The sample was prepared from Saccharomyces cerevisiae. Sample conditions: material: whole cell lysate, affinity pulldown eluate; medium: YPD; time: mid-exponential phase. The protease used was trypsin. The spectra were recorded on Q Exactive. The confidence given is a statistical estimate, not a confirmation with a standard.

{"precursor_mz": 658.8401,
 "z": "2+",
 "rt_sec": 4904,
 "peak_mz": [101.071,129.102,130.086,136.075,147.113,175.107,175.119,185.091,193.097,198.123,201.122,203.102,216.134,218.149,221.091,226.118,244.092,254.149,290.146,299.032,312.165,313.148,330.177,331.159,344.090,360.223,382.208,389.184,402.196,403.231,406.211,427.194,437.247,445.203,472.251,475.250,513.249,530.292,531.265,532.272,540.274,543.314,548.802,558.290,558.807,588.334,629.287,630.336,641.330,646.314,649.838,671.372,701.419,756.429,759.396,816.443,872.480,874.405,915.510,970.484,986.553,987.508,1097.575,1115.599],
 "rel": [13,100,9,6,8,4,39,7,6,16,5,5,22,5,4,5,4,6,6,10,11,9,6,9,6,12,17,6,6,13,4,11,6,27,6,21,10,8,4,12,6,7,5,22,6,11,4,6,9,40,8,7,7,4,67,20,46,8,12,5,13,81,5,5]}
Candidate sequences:
- GGSKDILNEIDR (confidence 90%)
Modifications: none; Chemical formula: C54H93N17O21; Precursor error: -5.7 ppm; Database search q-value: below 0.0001; Species: Saccharomyces cerevisiae; Order not shown by the fragments: G2-S3
Explained peaks: y1 +R = 175.12 | y2 +D = 290.15 | y3 +I = 403.23 | y4 +E = 532.27 | y5 +N = 646.31 | y6 +L = 759.40 | y7 +I = 872.48 | y8 +D = 987.51 | y9 +K = 1115.60 | y11++ +GS = 630.34 | b4 = 330.18 | b5 +D = 445.20 | b6 +I = 558.29 | b7 +L = 671.37 | y5-NH3 = 629.29 | y8-NH3 = 970.48 | b4-H2O = 312.17 | b4-NH3 = 313.15 | b5-H2O = 427.19 | b6-H2O = 540.27 | a6 = 530.29 | prec-H2O++ = 649.84 | int. SK-H2O = 198.12 | int. SK = 216.13 | int. NE = 244.09 | int. SKD = 331.16